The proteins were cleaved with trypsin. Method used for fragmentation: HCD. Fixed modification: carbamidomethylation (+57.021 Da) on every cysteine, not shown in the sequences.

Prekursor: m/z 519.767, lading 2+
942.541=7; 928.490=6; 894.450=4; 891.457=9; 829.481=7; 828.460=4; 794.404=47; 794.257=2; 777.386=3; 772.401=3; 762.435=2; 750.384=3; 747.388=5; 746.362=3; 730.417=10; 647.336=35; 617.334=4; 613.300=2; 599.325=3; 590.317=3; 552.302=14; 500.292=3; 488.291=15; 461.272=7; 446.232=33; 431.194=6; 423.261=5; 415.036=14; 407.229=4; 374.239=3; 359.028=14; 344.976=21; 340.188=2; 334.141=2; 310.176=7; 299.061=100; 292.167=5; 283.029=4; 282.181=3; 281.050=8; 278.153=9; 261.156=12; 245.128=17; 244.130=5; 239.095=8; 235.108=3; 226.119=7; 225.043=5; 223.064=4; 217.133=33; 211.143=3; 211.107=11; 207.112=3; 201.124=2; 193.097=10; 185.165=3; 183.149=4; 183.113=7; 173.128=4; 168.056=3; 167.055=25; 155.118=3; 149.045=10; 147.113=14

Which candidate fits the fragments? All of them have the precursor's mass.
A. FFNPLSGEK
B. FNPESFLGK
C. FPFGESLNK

C
For the b and y ions, the match counts are 3 for A, 3 for B and 10 for C.

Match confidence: very strong
Marked peaks:
- 794.404: y7
- 647.336: y6
- 446.232: y8++
- 217.133: a2
- 245.128: b2
- 147.113: y1
- 261.156: y2
- 891.457: y8
- 461.272: y4
- 431.194: int PFGE
- 244.130: y2-NH3
- 374.239: y3
- 590.317: y5
- 334.141: int FGE